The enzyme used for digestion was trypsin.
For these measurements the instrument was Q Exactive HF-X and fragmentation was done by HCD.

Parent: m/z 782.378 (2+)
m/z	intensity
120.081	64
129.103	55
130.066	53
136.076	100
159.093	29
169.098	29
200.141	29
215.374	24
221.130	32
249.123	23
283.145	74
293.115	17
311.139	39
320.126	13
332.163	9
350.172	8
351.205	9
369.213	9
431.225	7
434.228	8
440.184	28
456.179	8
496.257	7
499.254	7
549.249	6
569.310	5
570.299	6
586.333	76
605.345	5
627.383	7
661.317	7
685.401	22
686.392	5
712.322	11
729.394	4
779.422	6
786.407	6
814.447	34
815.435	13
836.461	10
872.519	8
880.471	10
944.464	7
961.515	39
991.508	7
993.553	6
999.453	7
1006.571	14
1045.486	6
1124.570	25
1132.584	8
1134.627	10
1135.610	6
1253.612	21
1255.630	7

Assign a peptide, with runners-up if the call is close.
FYEYFEVPLNSR [confident, 99%]

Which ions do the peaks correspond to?
136.076 = imm Y | 586.333 = y5+ | 283.145 = a2+ | 120.081 = imm F | 311.139 = b2+ | 961.515 = y8+ | 814.447 = y7+ | 440.184 = b3+ | 1124.570 = y9+ | 685.401 = y6+ | 1253.612 = y10+ | 293.115 = internal YE | 456.179 = internal YEY | 569.310 = y5-NH3+